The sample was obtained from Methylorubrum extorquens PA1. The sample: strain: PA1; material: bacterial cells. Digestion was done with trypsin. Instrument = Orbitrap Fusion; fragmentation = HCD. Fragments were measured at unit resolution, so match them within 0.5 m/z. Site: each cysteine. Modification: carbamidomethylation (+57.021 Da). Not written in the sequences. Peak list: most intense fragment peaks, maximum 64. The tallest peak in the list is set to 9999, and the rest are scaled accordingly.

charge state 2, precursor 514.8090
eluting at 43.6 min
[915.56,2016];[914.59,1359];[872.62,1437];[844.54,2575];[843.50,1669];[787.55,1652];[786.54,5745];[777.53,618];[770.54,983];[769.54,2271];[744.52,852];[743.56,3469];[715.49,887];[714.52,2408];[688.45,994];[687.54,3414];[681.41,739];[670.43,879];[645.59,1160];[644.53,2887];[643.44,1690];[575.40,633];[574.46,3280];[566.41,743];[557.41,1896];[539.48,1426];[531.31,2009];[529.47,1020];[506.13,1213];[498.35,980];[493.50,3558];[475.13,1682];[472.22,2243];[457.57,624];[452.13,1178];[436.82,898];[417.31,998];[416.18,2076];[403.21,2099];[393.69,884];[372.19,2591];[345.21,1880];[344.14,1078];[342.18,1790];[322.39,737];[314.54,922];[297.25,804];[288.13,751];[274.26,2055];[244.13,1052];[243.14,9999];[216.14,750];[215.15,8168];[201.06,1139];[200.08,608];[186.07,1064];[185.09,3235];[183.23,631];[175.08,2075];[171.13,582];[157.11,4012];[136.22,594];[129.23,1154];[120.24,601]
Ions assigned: y1-18 157.11, y1 175.08, a2 215.15, b2 243.14, y2 274.26, b3 342.18, y3 403.21, precursor-18(2+) 506.13, y4 574.46, y4+i 575.40, y5-17 670.43, y5 687.54, y5+i 688.45, y6 786.54, y6+i 787.55, y7 915.56
Likeliest peptide: IEVIK(carb)EVR (0.85); else none of these (0.15)
Modified residues: carbamylation on K5
Chemical formula: C45H81N13O14
Theoretical neutral mass: 1027.6026 Da
Intensity explained: 43%
Source protein: Large ribosomal subunit protein bL12 (rplL, A9W8N7)
Location: 71-78
Protein's organism: Methylorubrum extorquens
Observed mass: 1027.603 Da